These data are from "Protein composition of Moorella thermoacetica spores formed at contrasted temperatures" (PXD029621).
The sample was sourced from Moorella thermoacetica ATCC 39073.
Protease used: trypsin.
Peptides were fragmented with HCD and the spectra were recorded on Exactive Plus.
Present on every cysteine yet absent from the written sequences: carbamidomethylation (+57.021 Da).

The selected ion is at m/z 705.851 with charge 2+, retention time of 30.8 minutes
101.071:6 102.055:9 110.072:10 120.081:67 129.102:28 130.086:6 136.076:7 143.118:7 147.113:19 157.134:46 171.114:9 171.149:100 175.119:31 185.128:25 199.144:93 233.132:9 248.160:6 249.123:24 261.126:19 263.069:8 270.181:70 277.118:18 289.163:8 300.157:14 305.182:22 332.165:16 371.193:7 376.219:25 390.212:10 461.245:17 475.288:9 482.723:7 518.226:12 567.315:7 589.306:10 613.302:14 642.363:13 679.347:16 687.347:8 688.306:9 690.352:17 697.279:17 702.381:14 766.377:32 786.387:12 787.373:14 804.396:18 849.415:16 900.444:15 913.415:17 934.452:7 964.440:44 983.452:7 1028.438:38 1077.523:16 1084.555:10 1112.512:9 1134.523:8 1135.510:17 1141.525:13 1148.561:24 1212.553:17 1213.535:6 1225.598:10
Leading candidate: VVALDM[Oxidation]SGM[Oxidation]VAGTK [firm]
Elemental formula: C58H103N15O21S2 | Theoretical neutral mass: 1409.6894 Da | Share of listed intensity explained: 52%
Interpreted peaks:
101.071 6 ?
102.055 9 ?
110.072 10 ?
120.081 67 ?
129.102 28 y1-H2O
130.086 6 y1-NH3
136.076 7 ?
143.118 7 ?
147.113 19 y1
157.134 46 ?
171.114 9 ?
171.149 100 a2
175.119 31 ?
185.128 25 ?
199.144 93 b2
233.132 9 ?
248.160 6 y2
249.123 24 ?
261.126 19 ?
263.069 8 ?
270.181 70 b3
277.118 18 ?
289.163 8 ?
300.157 14 internal-ALD
305.182 22 y3
332.165 16 ?
371.193 7 ?
376.219 25 y4
390.212 10 ?
461.245 17 ?
475.288 9 y5
482.723 7 ?
518.226 12 ?
567.315 7 ?
589.306 10 ?
613.302 14 ?
642.363 13 ?
679.347 16 y7
687.347 8 ?
688.306 9 ?
690.352 17 ?
697.279 17 ?
702.381 14 y8-CH4SO
766.377 32 y8
786.387 12 ?
787.373 14 ?
804.396 18 ?
849.415 16 y9-CH4SO
900.444 15 ?
913.415 17 y9
934.452 7 ?
964.440 44 y10-CH4SO
983.452 7 ?
1028.438 38 y10
1077.523 16 y11-CH4SO
1084.555 10 ?
1112.512 9 ?
1134.523 8 ?
1135.510 17 ?
1141.525 13 y11
1148.561 24 y12-CH4SO
1212.553 17 y12
1213.535 6 ?
1225.598 10 ?